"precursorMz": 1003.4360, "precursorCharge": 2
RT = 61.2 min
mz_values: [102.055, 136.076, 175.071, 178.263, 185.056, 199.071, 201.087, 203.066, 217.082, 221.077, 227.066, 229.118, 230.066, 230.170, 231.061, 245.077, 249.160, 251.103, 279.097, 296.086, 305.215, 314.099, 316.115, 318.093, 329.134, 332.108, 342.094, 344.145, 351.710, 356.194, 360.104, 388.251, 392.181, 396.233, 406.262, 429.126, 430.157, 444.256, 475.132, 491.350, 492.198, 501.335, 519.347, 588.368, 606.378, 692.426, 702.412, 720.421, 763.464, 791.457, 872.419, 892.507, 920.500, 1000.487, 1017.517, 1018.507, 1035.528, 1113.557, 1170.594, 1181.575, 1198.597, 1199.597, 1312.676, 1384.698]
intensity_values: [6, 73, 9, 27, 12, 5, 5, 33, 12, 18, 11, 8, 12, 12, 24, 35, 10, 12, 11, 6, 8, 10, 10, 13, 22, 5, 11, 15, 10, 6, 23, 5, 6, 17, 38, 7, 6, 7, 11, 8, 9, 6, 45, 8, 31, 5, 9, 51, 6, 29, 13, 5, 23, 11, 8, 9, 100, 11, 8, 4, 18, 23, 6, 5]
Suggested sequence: (tmtpro)-TLSNAEDYLDDEDSD (confidence 99%)
Molecular formula: C76[13C]7H125N17[15N]2O38 | Mass error: -1.7 ppm | Explained intensity: 78% | Backbone bonds with an ion: 9 of 14 | Observed mass: 2004.857 Da | Order not shown by the fragments: L9-D13, S14-D15
Peak identities:
  102.055 E immonium
  136.076 Y immonium
  201.087 internal-AE
  203.066 y2-H2O
  217.082 internal-ED-CO
  221.077 y2
  227.066 internal-ED-H2O
  229.118 internal-LD
  231.061 internal-DD
  245.077 internal-ED
  251.103 internal-DY-CO
  279.097 internal-DY
  305.215 cleaved tag
  314.099 internal-EDS-H2O
  316.115 internal-AED
  318.093 y3-H2O
  332.108 internal-EDS
  342.094 internal-DDE-H2O
  344.145 internal-LDD
  360.104 internal-DDE
  392.181 internal-DYL
  406.262 b1
  430.157 internal-NAED
  475.132 internal-DDED
  491.350 a2
  501.335 b2-H2O
  519.347 b2
  588.368 b3-H2O
  606.378 b3
  692.426 a4
  702.412 b4-H2O
  720.421 b4
  763.464 a5
  791.457 b5
  892.507 a6
  920.500 b6
  1017.517 b7-H2O
  1018.507 b7-NH3
  1035.528 b7
  1170.594 a8
  1181.575 b8-NH3
  1198.597 b8
  1199.597 b8+i

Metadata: Taxonomy: Mus musculus. The protease here was trypsin. Run on Orbitrap Fusion Lumos, fragmented with HCD.